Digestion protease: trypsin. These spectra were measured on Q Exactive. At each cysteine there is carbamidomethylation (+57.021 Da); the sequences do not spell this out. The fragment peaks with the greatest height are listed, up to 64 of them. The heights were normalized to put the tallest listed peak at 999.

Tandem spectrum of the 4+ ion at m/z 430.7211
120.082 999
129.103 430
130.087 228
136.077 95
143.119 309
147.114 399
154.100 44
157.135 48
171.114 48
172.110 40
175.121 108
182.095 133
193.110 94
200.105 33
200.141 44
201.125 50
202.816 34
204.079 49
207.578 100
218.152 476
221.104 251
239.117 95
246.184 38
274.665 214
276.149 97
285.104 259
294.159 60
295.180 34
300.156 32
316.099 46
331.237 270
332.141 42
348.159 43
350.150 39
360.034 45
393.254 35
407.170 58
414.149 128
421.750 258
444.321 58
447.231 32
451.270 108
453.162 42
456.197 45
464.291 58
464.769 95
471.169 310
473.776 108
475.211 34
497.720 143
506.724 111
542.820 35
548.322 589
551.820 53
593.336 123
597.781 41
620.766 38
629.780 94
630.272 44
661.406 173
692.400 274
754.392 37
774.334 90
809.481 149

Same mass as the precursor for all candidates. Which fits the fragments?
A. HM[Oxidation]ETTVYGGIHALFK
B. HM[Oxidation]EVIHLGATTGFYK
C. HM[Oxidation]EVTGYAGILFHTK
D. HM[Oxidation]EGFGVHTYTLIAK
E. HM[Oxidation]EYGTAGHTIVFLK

D
The counts of b and y ions that match are 5 for A, 4 for B, 5 for C, 14 for D and 4 for E.

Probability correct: 99%
Explained peaks: y1 +K 147.114 | y2 +A 218.152 | y3 +I 331.237 | y4 +L 444.321 | y7 +TYT 809.481 | y8++ +H 473.776 | y10++ +GV 551.820 | b2 +HM[Oxidation] 285.104 | b3 +E 414.149 | b3++ 207.578 | b4 +G 471.169 | b7 +FGV 774.334 | b8++ +H 456.197 | b9++ +T 506.724 | y1-H2O 129.103 | y1-NH3 130.087 | y2-H2O 200.141 | y2-NH3 201.125 | y8-H2O++ 464.769 | y10-H2O++ 542.820 | b2-CH4SO 221.104 | b3-CH4SO 350.150 | b4-CH4SO 407.170 | b4-H2O 453.162 | b9-H2O++ 497.720 | b11-H2O++ 629.780 | internal HT 239.117 | internal GVH 294.159 | imm(F) 120.082 | imm(Y) 136.077